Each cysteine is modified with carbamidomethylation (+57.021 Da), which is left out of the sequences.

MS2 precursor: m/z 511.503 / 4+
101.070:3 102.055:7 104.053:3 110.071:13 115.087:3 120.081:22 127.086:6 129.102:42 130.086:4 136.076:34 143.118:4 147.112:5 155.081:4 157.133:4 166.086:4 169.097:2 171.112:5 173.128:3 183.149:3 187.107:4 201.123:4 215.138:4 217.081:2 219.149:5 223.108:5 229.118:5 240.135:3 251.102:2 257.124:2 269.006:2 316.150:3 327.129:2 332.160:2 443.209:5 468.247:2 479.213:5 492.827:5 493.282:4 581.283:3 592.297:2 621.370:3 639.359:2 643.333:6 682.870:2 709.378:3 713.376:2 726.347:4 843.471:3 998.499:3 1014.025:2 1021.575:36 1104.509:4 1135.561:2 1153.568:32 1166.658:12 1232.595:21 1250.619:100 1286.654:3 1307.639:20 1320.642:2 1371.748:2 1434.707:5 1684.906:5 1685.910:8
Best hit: YSVELGSGPGGDMTAKMSKK, probability 90%
Mods: none | Monoisotopic mass: 2041.9813 Da | Cleavages seen: 9 of 19 | Protein: Potassium-transporting ATPase alpha chain 1 (Atp4a, Q64436) | Species: Mus musculus | Measured neutral mass: 2041.983 Da
Annotation:
mz,ion
102.055,Imm-E
104.053,Imm-M
127.086,int(GP-CO)
129.102,y1-H2O
130.086,y1-NH3
136.076,Imm-Y
143.118,int(LG-CO)
147.112,y1
155.081,int(GP)
169.097,int(SV-H2O)
171.112,int(LG)
187.107,int(SV)
201.123,int(VE-CO)
223.108,a2
229.118,int(VE)
251.102,b2
316.150,int(SVE)
327.129,int(PGGD)
332.160,b3-H2O
479.213,b4
493.282,y4
592.297,b5
621.370,y5
726.347,y15(2+)
1135.561,y11-H2O
1153.568,y11
1250.619,y12
1307.639,y13

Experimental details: The sample comes from Mus musculus. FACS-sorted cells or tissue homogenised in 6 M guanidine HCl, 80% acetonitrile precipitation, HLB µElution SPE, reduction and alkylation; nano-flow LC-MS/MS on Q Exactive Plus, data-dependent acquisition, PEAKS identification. Keep in mind that nobody digested this sample with a protease before measuring it.